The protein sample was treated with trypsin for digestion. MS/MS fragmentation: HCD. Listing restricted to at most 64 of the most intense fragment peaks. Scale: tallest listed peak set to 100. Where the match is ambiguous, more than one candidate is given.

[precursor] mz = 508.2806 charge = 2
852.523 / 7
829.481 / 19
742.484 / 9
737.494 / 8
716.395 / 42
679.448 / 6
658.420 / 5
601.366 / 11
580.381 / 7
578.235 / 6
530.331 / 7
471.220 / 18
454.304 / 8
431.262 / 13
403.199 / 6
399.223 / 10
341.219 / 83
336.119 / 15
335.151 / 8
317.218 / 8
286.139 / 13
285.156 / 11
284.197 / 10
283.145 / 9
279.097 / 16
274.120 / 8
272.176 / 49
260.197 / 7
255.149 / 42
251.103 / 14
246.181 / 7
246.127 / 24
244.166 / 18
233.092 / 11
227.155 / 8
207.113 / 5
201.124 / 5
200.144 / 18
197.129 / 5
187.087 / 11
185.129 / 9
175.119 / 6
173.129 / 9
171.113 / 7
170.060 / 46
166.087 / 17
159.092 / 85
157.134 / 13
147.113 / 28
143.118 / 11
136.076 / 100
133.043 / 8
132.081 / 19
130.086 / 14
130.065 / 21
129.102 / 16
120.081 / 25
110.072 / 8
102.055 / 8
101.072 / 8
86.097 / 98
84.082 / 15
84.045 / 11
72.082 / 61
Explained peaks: 72.082 is imm V, 84.082 is imm K-NH3, 86.097 is imm L/I, 129.102 is y1-H2O, 130.086 is y1-NH3, 147.113 is y1, 159.092 is imm W, 246.181 is y2, 272.176 is a2, 285.156 is AVN internal, 286.139 is DAV internal, 317.218 is y3, 399.223 is LDAV internal, 431.262 is y4, 530.331 is y5, 601.366 is y6, 716.395 is y7, 829.481 is y8
Top hit: WLDAVNAVK 90%
Error: -3.1 ppm
Bonds covered: 8 of 8
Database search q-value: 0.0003